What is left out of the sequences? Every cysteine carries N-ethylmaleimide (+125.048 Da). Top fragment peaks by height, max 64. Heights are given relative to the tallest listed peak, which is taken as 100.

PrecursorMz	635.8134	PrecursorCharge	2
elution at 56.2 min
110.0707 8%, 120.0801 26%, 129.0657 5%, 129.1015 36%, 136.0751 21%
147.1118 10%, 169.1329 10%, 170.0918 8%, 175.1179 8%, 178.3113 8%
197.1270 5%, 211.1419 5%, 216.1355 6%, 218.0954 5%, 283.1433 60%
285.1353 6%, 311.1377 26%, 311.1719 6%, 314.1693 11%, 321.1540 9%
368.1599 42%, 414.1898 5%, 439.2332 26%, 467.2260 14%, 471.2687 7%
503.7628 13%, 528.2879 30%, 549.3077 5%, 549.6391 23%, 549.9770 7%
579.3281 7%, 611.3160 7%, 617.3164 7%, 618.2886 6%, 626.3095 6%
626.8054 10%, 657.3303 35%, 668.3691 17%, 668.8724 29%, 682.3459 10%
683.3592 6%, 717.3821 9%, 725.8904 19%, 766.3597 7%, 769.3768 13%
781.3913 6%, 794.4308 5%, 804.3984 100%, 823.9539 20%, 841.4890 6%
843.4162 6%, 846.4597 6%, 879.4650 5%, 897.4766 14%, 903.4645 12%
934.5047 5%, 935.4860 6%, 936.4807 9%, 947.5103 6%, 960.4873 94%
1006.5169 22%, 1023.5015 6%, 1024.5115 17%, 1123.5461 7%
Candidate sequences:
#1 FYGVFEGGAAPR (prob. 0.99)
Mods: none; Formula: C60H83N15O16; Calculated mass: 1269.6142 Da; Share of listed intensity explained: 53%; Bonds covered: 8 of 11; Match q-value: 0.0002; Measured neutral mass: 1269.612 Da; Order not shown by the fragments: G8-P11
Peak annotations: imm. F (120.0801); internal GA (129.0657); imm. Y (136.0751); y1 (175.1179); a2 (283.1433); b2 (311.1377); b3 (368.1599); a4 (439.2332); b4 (467.2260); y5 (471.2687); y6 (528.2879); prec-H2O 2+ (626.8054); y7 (657.3303); y8 (804.3984); y9 (903.4645); y10 (960.4873); y11 (1123.5461)

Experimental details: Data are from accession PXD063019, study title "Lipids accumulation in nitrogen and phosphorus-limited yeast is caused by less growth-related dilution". The study covers Yarrowia lipolytica and Rhodotorula toruloides. Recorded for this sample: strain: IFO0880; material: cells; method: label-free data-dependent acquisition, Orbitrap Fusion Lumos. The enzyme used for digestion was trypsin. Fragmented using HCD.